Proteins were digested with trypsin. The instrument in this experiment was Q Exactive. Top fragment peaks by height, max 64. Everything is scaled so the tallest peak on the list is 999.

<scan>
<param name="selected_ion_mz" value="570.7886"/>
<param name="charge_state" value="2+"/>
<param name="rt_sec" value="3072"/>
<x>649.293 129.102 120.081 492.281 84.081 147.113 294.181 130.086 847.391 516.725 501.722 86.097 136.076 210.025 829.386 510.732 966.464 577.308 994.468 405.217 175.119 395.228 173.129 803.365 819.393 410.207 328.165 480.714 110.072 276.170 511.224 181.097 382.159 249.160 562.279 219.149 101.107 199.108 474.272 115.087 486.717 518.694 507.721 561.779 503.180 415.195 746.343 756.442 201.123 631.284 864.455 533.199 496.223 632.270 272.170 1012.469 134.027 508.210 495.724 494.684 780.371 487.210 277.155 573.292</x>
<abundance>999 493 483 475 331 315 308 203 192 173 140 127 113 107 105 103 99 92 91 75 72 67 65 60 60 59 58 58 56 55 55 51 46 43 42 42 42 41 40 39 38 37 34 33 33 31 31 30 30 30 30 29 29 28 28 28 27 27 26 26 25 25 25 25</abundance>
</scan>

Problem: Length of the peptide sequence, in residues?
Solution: Residues: 9.

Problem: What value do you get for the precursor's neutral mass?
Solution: By the relation M = (m/z − 1.00728) × 2, M is 1139.563 Da.

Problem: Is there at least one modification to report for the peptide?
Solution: None to report.

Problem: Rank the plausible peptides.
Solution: FTREDPTFK
How sure: 99%

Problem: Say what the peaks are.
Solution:
* 147.113 = y1
* 294.181 = y2
* 395.228 = y3
* 492.281 = y4
* 649.293 = b5
* 746.343 = b6
* 847.391 = b7
* 994.468 = b8
* 129.102 = y1-18
* 130.086 = y1-17
* 276.170 = y2-18
* 277.155 = y2-17
* 474.272 = y4-18
* 631.284 = b5-18
* 632.270 = b5-17
* 829.386 = b7-18
* 415.195 = b7-18^2+
* 819.393 = a7
* 966.464 = a8
* 561.779 = prec-18^2+
* 562.279 = prec-17^2+
* 181.097 = internal PT-18
* 199.108 = internal PT
* 84.081 = Imm-K-17
* 101.107 = Imm-K
* 120.081 = Imm-F

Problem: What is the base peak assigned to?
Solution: Ion: b5. m/z: 649.293. Corresponds to the first 5 residues (FTRED), charge 1+.